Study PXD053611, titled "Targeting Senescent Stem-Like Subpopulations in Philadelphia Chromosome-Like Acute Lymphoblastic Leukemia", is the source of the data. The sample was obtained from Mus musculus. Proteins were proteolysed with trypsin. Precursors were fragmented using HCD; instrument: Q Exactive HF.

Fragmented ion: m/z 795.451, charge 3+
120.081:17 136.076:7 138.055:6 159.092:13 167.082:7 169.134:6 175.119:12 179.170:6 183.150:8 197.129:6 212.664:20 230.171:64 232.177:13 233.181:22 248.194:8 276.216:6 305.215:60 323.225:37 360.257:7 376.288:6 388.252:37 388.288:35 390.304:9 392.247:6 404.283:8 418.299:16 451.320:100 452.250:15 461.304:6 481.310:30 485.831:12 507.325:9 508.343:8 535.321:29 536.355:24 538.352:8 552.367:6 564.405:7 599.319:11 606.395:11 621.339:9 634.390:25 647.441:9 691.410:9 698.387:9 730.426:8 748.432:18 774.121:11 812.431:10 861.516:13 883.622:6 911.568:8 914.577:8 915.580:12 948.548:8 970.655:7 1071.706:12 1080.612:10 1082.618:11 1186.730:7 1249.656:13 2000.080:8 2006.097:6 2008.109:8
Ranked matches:
1. [TMTpro]-M[Oxidation]FVGGLSWDTSK[TMTpro]K[TMTpro], probability 90%
Molecular formula: C90[13C]21H177N19[15N]6O29S; Bond coverage: 10 of 12; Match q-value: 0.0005; Source protein: Heterogeneous nuclear ribonucleoprotein A/B (Hnrnpab, Q99020); Protein's organism: Mus musculus; Order taken from the database: S7-W8
Explained peaks:
Imm-F	120.081
Imm-W	159.092
cleaved tag	305.215
y1	451.320
b1	452.250
y3++	485.831
b2-CH4SO	535.321
y4++	536.355
b2	599.319
b3-CH4SO	634.390
b4-CH4SO	691.410
b3	698.387
y7++	730.426
b5-CH4SO	748.432
p-CH4SO+++	774.121
b5	812.431
b6-CH4SO	861.516
y2	883.622
b7-CH4SO	948.548
y3	970.655
y4	1071.706
y5	1186.730
b9-CH4SO	1249.656